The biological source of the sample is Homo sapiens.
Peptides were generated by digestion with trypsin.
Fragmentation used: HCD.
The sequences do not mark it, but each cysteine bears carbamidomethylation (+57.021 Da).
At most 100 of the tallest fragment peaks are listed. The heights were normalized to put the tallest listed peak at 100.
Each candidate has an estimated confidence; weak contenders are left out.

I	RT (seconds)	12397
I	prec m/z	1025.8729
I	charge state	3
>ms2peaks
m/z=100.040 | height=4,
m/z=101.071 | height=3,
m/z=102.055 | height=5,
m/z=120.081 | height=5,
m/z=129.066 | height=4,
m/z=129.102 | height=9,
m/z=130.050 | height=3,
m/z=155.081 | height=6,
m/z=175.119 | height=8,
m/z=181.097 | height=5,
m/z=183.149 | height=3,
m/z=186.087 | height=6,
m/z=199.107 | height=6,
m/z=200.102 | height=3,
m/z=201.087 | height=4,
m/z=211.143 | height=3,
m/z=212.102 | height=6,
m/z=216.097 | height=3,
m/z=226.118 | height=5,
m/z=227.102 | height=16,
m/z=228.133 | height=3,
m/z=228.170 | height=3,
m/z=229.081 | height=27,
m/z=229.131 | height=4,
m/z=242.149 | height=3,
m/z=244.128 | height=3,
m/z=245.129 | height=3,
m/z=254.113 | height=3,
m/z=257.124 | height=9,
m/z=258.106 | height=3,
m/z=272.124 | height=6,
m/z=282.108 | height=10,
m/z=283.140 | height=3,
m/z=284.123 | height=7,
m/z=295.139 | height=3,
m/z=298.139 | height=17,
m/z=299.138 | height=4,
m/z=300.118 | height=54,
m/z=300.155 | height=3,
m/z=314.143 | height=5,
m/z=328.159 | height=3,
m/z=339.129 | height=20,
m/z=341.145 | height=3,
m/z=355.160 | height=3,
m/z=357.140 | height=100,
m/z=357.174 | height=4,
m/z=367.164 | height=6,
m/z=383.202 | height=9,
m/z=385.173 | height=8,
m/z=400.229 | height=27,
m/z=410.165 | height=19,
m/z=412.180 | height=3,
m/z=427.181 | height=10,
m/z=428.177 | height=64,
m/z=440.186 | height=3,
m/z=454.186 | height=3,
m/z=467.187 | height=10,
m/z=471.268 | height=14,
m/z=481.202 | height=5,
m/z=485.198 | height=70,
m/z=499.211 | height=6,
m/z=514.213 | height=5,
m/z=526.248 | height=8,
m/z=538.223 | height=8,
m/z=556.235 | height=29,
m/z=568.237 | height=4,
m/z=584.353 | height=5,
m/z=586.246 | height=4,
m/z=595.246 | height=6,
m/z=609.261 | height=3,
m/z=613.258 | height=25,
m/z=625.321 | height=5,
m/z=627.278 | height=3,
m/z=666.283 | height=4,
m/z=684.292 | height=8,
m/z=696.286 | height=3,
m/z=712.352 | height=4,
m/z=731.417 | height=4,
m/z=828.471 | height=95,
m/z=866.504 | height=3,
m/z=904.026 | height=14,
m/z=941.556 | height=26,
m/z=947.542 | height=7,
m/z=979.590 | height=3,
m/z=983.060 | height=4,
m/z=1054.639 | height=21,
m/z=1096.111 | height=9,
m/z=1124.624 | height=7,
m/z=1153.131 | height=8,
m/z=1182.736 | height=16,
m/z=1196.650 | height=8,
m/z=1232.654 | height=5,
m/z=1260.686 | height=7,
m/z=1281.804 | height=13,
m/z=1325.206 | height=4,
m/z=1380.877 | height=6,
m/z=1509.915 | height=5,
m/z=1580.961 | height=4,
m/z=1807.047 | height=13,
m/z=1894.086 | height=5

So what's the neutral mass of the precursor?
Result 3074.597 Da; calc: (m/z − 1.00728) × 3.

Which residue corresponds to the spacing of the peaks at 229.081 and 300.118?
They sit 71.037 apart, and that matches alanine (A) (residue mass 71.037).

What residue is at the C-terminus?
Arginine, i.e. R.

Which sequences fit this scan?
(+42.01)-GEAGAGAGASGGPEASPEAEVVKLLPFLAPGAR
Reliability: 99%
Runners-up: none found

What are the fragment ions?
* 357.14 = b4
* 828.47 = y8
* 485.20 = b6
* 428.18 = b5
* 300.12 = b3
* 556.24 = b7
* 229.08 = b2
* 400.23 = y4
* 941.56 = y9
* 613.26 = b8
* 1054.64 = y10
* 339.13 = b4-H2O
* 410.17 = b5-H2O
* 298.14 = int. PEA
* 1182.74 = y11
* 227.10 = int. PE
* 471.27 = y5
* 904.03 = y17²⁺
* 1807.05 = y17
* 1281.80 = y12
* 282.11 = b3-H2O
* 467.19 = b6-H2O
* 427.18 = int. PEAE
* 257.12 = int. AGAG
* 383.20 = y4-NH3
* 1096.11 = y21²⁺
* 175.12 = y1
* 1153.13 = y23²⁺
* 684.29 = b9
* 385.17 = int. PEAS
* 526.25 = int. PEAEV
* 538.22 = b7-H2O
* 1196.65 = y24²⁺
* 947.54 = y18²⁺
* 1260.69 = y26²⁺
* 1124.62 = y22²⁺
* 284.12 = int. GPE
* 199.11 = int. PE-CO
* 272.12 = a3
* 1380.88 = y13
* 595.25 = b8-H2O
* 155.08 = int. GP
* 186.09 = int. GAG
* 212.10 = int. GGP
* 102.06 = E immonium
* 625.32 = int. PEAEVV
* 584.35 = y6
* 226.12 = int. APG
* 1509.92 = y14
* 120.08 = F immonium
* 1894.09 = y18
* 983.06 = y19²⁺
* 100.04 = b1
* 201.09 = a2
* 666.28 = b9-H2O
* 229.13 = y2-NH3
* 1580.96 = y15
* 731.42 = y7
* 129.07 = int. AG
* 341.15 = int. GGPE
* 355.16 = int. GPEA
* 216.10 = int. GAS
* 245.13 = int. PF
* 101.07 = int. AG-CO
* 211.14 = int. LP
* 300.16 = int. AEV
* 183.15 = int. LP-CO
* 258.11 = int. EAG
* 200.10 = int. AGA
* 228.17 = int. VK